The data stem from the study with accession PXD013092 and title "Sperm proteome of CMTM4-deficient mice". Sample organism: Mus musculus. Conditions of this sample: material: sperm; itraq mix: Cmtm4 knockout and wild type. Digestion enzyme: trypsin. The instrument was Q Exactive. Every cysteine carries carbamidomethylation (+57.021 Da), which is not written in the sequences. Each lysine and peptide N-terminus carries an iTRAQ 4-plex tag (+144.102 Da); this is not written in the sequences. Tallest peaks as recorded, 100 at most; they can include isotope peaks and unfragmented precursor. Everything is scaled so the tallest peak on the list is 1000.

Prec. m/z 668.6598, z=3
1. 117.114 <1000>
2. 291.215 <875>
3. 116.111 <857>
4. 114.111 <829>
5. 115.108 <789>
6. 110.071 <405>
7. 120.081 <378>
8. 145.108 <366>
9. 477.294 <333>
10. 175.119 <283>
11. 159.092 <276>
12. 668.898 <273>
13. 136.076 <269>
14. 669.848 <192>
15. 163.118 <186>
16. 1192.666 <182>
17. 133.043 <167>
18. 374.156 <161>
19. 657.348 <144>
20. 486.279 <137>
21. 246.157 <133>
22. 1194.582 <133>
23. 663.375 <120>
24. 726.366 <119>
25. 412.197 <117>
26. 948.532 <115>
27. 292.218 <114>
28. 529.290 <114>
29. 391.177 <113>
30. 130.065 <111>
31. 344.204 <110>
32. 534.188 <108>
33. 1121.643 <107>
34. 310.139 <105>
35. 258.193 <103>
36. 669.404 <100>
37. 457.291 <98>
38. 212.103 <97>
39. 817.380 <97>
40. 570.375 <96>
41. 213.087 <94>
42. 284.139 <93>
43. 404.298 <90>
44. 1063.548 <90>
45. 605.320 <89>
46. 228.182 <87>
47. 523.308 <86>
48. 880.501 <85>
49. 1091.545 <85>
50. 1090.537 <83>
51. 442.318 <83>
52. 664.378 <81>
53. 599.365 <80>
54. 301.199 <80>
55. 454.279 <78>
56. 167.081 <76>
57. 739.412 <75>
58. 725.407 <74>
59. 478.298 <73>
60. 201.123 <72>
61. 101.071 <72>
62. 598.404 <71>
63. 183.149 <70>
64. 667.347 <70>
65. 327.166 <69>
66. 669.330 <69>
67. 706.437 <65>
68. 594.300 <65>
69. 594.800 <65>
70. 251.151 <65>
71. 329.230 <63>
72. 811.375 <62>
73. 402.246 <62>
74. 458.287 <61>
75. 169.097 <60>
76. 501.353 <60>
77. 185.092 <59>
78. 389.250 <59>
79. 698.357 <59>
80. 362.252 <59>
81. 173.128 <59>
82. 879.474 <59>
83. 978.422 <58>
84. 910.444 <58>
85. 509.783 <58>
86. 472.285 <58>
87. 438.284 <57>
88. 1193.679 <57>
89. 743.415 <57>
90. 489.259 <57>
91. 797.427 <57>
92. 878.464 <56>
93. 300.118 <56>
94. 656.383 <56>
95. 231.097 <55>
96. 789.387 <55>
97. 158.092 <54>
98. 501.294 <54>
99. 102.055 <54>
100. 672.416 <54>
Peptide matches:
1. TPWQCPPDSQWWK, probability 99%
Matched intensity: 50%
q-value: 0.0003
Protein match: 2-hydroxyacyl-CoA lyase 1 (Hacl1, Q9QXE0)
Observed mass: 2002.958 Da
Residues whose order the peaks leave open: P2-W3, P7-D8, S9-Q10
Fragment matches: imm. Q 101.071, reporter ion 114.111, reporter ion 115.108, reporter ion 116.111, reporter ion 117.114, imm. C(cam) 133.043, whole tag 145.108, imm. W 159.092, b1 246.157, y1 291.215, y1 isotope 292.218, internal-PDS 300.118, internal-PPD 310.139, internal-PWQ 412.197, y2 477.294, y2 isotope 478.298, a3 501.294, b3 529.290, y8^2+ 594.300, y8^2+ isotope 594.800, b4 657.348, y3 663.375, y3 isotope 664.378, a5 789.387, b5 817.380, y5 878.464, y5 isotope 879.474, y7 1090.537, y7 isotope 1091.545